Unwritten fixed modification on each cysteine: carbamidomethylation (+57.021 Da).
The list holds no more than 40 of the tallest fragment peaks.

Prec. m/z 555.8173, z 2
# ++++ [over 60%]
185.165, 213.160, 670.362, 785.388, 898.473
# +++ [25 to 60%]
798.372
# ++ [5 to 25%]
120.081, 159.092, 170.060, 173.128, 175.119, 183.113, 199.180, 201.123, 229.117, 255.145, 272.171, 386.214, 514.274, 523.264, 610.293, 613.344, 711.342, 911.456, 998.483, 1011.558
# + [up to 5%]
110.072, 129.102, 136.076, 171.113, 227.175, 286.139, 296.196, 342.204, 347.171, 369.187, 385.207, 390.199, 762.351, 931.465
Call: VLLDGVQNPR
Match probability: 0.99
Runners-up: n/a
Chemical formula: C48H83N15O15
Calculated monoisotopic mass: 1109.6193 Da
Mass error: +0.7 ppm
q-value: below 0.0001
Protein: Complement C3 (C3, P01024)
Location: 306-315
Taxon: Homo sapiens
Neutral mass: 1109.620 Da
Order not shown by the fragments: none
Marked peaks: 175.12 y1, 272.17 y2, 386.21 y3, 514.27 y4, 613.34 y5, 670.36 y6, 785.39 y7, 898.47 y8, 1011.56 y9, 213.16 b2, 255.15 y2-17, 369.19 y3-17, 185.17 a2, 199.18 LL-28 internal, 227.18 LL internal, 229.12 LD internal, 286.14 LDG internal, 342.20 LLD internal, 385.21 LDGV internal
Apparently also in the isolation window: ISISTSGGSFR, 2+, precursor 556.29. Ions: 201.12 b2, 523.26 y5, 610.29 y6, 711.34 y7, 798.37 y8, 911.46 y9, 998.48 y10

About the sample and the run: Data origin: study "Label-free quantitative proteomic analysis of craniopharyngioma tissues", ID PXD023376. Sample source (organism): Homo sapiens. Experimental condition: material: tumor tissue; clinical group: adamantinomatous craniopharyngioma. For digestion, trypsin was used. The instrument was Q Exactive Plus, and the fragmentation method was HCD.